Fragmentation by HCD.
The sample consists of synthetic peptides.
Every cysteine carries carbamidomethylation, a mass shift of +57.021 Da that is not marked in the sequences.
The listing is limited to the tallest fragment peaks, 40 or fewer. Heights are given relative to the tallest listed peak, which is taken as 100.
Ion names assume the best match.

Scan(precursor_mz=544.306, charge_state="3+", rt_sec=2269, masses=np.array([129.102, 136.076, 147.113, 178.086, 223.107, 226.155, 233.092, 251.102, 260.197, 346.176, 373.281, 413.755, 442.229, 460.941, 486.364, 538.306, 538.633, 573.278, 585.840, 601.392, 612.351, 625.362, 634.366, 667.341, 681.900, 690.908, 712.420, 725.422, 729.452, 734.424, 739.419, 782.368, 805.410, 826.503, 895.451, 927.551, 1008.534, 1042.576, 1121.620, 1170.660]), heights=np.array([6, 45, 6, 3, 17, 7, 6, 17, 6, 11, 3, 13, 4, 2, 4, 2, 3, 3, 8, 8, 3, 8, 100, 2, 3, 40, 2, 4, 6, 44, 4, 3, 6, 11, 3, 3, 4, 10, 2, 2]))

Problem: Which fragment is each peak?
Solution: 129.102 y1-H2O, 136.076 imm Y, 147.113 y1, 223.107 a2, 226.155 int(PK), 233.092 b2-H2O, 251.102 b2, 260.197 y2, 346.176 b3-H2O, 373.281 y3, 413.755 y7^2+, 442.229 int(PKDT), 460.941 y12^3+, 486.364 y4, 538.306 precursor-H2O^3+, 538.633 precursor-NH3^3+, 573.278 b10^2+, 585.840 y10^2+, 601.392 y5, 625.362 y11-H2O^2+, 634.366 y11^2+, 667.341 int(PKDTPQ), 681.900 y12-H2O^2+, 690.908 y12^2+, 712.420 y6-NH3, 725.422 y13-H2O^2+, 729.452 y6, 734.424 y13^2+, 805.410 b7, 826.503 y7, 927.551 y8, 1042.576 y9

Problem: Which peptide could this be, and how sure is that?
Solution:
1. YSLPKDTPQDIIIK	0.99